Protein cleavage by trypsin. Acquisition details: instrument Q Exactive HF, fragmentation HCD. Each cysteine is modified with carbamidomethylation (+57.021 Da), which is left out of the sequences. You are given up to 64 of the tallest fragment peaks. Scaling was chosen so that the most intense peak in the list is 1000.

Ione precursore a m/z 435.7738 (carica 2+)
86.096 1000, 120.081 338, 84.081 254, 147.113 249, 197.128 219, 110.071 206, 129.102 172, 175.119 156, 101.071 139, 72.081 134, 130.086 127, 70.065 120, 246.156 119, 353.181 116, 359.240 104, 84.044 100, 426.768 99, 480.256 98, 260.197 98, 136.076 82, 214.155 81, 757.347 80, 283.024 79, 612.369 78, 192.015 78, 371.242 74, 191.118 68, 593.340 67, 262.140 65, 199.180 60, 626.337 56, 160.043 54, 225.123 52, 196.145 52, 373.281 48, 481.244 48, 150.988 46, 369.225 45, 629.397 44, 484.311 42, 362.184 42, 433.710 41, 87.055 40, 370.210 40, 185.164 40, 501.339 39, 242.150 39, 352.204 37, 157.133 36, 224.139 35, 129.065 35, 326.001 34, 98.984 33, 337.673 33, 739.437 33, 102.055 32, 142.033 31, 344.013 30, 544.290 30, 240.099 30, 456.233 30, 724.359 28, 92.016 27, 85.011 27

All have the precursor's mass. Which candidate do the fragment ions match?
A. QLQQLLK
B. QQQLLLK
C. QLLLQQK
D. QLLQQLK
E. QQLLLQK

A fits best.

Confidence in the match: 98%
Assignments:
  84.044 immonium Q-NH3
  84.081 immonium K-NH3
  86.096 immonium L/I
  101.071 a1
  129.102 y1-H2O
  130.086 y1-NH3
  147.113 y1
  214.155 a2
  224.139 b2-H2O
  225.123 b2-NH3
  242.150 b2
  260.197 y2
  353.181 b3-NH3
  370.210 b3
  373.281 y3
  426.768 precursor-H2O^2+
  480.256 b4-H2O
  481.244 b4-NH3
  484.311 y4-NH3
  501.339 y4
  593.340 b5-H2O
  612.369 y5-NH3
  629.397 y5